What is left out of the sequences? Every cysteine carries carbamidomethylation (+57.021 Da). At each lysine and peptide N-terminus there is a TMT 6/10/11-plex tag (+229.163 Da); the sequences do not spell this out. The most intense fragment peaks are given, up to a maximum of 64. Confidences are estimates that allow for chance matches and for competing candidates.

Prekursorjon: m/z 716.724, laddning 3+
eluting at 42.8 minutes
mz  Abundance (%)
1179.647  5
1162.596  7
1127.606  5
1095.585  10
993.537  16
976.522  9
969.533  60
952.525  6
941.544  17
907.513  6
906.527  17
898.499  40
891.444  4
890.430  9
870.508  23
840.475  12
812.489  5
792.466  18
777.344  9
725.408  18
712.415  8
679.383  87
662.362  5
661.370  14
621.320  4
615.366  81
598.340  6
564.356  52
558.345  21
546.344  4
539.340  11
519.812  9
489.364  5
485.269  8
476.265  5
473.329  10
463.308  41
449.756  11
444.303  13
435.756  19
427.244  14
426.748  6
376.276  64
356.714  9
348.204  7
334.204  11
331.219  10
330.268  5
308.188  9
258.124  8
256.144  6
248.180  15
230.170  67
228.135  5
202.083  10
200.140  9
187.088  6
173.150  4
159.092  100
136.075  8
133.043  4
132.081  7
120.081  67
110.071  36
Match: TINGPWAWSNIDTSK
Estimated probability: 0.99
Runners-up: none found
Modified residues: only the fixed ones | Chemical formula: C92[13C]8H152N22[15N]2O28 | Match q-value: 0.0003 | Source protein: Maltose/maltodextrin-binding periplasmic protein (malE, P0AEX9) | Position in protein: 251-265 | Precursor neutral mass: 2147.150 Da | Termini: one end was not made by the enzyme | Residues whose order the peaks leave open: S9-N10
Labelled peaks: W immonium (159.092), int(IN-CO) (200.140), int(SN) (202.083), int(IN) (228.135), whole tag (230.170), int(WA) (258.124), b1 (331.219), y1 (376.276), b2 (444.303), y2 (463.308), y3-H2O (546.344), b3 (558.345), y3 (564.356), b4-NH3 (598.340), b4 (615.366), y4-H2O (661.370), y4-NH3 (662.362), y4 (679.383), b5 (712.415), y5 (792.466), a6 (870.508), b6 (898.499), a7 (941.544), b7 (969.533), y7-NH3 (976.522), y7 (993.537), y8-NH3 (1162.596)

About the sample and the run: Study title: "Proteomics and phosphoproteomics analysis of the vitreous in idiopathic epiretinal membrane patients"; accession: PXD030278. The origin of the sample is Homo sapiens. enzyme=trypsin. Instrument: Orbitrap Exploris 480; fragmentation: HCD.